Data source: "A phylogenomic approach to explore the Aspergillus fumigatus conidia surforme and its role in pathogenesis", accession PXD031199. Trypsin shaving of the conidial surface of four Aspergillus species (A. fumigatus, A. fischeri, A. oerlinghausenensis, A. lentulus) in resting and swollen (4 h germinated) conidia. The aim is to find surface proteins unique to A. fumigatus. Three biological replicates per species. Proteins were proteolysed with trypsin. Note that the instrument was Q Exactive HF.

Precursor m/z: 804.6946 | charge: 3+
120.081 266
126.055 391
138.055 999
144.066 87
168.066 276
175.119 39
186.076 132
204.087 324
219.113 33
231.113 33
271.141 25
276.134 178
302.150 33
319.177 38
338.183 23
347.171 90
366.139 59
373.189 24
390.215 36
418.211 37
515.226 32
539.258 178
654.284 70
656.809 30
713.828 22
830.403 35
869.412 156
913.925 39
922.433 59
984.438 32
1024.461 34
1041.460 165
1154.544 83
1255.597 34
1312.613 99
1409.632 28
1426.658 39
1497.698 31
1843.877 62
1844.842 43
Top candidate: none found
Observed mass: 2411.062 Da